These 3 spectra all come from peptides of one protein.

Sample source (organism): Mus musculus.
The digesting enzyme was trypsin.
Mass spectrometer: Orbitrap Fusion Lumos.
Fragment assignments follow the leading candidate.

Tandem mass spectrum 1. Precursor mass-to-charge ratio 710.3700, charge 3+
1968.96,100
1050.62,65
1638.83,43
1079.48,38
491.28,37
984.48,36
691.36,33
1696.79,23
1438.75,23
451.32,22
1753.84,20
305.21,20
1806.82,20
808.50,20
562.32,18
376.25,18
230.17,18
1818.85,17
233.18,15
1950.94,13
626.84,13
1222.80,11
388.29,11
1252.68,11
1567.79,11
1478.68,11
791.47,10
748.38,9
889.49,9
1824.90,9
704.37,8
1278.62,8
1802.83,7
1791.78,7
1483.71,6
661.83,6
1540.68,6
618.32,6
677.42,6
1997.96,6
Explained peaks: tag ion = 305.21, b1 = 376.25, y1 = 451.32, b2 = 491.28, b3 = 562.32, y8 2+ = 626.84, y3-NH3 = 677.42, b4 = 691.36, precursor-H2O 3+ = 704.37, b5 = 748.38, y4-NH3 = 791.47, y4 = 808.50, y6 = 1050.62, b8 = 1079.48, y8 = 1252.68, y10 = 1438.75, y11 = 1567.79, y12 = 1638.83, y13 = 1753.84
First choice: [TMTpro]-ADAEGESDLENSRK[TMTpro] - 99%

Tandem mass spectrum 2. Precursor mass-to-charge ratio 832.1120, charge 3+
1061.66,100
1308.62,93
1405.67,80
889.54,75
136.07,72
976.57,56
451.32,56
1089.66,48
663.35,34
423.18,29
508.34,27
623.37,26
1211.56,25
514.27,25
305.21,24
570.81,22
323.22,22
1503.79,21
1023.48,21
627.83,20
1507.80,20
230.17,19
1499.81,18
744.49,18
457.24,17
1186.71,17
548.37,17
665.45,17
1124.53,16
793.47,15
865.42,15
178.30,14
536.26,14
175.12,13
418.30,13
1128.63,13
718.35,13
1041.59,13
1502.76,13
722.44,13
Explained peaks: y1 = 175.12, tag ion = 305.21, y6 = 718.35, y7 = 865.42, b5 = 889.54, b6 = 976.57, y9 = 1023.48, a7 = 1061.66, b7 = 1089.66, y10 = 1124.53, b8 = 1186.71, y11 = 1211.56, y12 = 1308.62, y13 = 1405.67
First choice: [TMTpro]-RLLSDSLPPSTGTFQEAQSR - 99%

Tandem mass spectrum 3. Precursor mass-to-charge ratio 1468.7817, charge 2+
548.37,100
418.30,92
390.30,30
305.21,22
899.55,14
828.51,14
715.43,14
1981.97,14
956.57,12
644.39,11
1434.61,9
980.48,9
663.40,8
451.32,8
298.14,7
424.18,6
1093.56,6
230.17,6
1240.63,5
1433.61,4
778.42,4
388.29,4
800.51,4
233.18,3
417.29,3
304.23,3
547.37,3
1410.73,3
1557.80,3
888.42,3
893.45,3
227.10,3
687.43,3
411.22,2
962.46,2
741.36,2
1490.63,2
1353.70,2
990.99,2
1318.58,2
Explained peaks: PE internal = 227.10, PEA internal = 298.14, tag ion = 305.21, a1 = 390.30, PEAL internal = 411.22, b1 = 418.30, PPND internal = 424.18, y1 = 451.32, y2 = 548.37, b3 = 644.39, y3 = 663.40, a4 = 687.43, b4 = 715.43, y4 = 778.42, a5 = 800.51, b5 = 828.51, y5 = 893.45, b6 = 899.55, b7 = 956.57, y6-H2O = 962.46, y6 = 980.48, y15 2+ = 990.99, y7 = 1093.56, y8 = 1240.63, y9 = 1353.70, y10 = 1410.73, y11 = 1557.80
First choice: [TMTpro]-IPEALAGPPNDFGLFLSDDDPK[TMTpro] - 99%

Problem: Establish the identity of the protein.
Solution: Talin-1 (Tln1, P26039).